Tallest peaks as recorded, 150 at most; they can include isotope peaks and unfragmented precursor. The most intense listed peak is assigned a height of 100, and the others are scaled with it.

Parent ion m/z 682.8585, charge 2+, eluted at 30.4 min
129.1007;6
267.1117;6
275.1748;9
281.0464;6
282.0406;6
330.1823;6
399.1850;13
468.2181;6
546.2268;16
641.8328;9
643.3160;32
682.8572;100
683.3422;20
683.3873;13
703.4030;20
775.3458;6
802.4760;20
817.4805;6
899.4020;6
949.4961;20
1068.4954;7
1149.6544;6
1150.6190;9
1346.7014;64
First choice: QSSLM[Oxidation]VESLVQK, good
Mods: oxidation on M5 | Chemical formula: C57H101N15O21S | Precursor error: +0.5 ppm | Explained intensity: 49% | Backbone bonds with an ion: 4 of 11 | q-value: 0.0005 | Order not fixed by the main ion series: Q1-L4, E7-V10, Q11-K12
Matched peaks: p++ 682.8572; y_7+ 802.4760; y_6+ 703.4030; y_8+ 949.4961; b_5-NH3+ 546.2268; b_4-NH3+ 399.1850; y_2+ 275.1748; y_1-H2O+ 129.1007

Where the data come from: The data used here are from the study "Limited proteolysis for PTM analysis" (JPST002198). Protein cleavage by trypsin. The mass spectrometer was TripleTOF 5600.